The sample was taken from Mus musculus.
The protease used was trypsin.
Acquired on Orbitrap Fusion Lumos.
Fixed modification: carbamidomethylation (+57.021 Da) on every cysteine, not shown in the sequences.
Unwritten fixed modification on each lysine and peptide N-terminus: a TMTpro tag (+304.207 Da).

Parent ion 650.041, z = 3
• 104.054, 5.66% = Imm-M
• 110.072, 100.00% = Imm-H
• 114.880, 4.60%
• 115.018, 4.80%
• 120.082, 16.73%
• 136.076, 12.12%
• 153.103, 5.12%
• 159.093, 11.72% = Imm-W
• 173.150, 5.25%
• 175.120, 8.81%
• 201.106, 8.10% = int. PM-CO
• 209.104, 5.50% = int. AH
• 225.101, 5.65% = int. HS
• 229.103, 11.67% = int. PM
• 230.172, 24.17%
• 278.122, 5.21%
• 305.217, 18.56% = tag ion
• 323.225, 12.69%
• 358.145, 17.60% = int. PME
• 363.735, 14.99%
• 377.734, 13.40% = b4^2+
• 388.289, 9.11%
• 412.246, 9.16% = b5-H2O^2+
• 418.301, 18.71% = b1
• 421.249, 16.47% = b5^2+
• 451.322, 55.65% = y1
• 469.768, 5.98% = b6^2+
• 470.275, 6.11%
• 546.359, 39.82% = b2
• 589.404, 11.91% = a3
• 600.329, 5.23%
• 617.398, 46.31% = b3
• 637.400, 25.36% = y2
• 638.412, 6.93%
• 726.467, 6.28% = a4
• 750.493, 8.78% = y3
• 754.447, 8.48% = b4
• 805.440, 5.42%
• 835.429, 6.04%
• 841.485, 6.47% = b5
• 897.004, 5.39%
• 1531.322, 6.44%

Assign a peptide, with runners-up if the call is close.
LQAHSPMELWK
Confidence in the match: 99%
Other possibilities: none

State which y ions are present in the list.
y1, y2 and y3.

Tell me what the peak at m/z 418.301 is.
At m/z 418.301: b1, corresponding to the first residue (L), charge 1+.

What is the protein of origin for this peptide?
Cytoplasmic dynein 2 light intermediate chain 1 (Dync2li1, Q8K0T2), residues 280 to 290.

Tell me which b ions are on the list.
b1, b2, b3, b4, b5 and b6.